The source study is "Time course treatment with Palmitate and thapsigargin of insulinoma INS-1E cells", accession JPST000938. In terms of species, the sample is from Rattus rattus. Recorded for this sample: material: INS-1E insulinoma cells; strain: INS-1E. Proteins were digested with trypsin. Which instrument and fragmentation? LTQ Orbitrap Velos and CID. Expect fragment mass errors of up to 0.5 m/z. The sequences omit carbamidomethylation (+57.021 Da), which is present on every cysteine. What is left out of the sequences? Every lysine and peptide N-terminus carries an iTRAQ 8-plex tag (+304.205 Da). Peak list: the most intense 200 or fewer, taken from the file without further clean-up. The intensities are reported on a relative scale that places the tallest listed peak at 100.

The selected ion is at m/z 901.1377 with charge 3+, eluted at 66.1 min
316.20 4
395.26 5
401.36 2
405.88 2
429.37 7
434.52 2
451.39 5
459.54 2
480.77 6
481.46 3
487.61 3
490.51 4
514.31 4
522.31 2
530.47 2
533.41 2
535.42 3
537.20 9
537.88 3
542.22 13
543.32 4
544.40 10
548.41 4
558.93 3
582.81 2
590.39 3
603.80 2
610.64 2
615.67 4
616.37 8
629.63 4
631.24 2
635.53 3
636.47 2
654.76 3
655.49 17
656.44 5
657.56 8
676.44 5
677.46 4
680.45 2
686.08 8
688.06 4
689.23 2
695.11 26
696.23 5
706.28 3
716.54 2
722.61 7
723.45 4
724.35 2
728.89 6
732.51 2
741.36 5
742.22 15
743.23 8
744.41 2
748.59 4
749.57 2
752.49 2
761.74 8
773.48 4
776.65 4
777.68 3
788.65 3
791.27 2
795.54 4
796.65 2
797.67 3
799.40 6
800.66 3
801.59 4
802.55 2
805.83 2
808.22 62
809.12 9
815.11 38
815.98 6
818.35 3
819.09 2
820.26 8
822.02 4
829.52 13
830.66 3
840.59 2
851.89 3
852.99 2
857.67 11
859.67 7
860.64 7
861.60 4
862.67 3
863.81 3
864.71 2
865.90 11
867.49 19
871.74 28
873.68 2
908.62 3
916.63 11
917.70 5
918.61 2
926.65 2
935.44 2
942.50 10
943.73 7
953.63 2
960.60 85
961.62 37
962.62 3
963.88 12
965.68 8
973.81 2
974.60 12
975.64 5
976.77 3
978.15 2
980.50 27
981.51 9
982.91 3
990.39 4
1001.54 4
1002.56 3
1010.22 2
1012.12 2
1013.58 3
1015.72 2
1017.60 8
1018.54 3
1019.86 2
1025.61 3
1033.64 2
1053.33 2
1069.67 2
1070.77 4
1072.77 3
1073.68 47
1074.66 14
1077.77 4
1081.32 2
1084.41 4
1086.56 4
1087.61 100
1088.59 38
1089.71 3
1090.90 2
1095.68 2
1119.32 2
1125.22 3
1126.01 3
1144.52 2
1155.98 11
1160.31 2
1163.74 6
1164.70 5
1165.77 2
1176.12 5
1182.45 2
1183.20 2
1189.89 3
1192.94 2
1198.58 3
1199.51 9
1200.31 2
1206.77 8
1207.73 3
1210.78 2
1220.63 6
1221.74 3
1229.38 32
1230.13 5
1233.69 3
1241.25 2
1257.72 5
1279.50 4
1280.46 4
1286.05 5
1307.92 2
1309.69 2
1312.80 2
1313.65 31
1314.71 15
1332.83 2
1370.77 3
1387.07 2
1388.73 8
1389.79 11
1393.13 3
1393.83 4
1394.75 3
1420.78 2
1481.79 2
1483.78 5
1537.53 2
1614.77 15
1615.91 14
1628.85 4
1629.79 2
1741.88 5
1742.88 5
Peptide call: none found
Observed mass: 2700.391 Da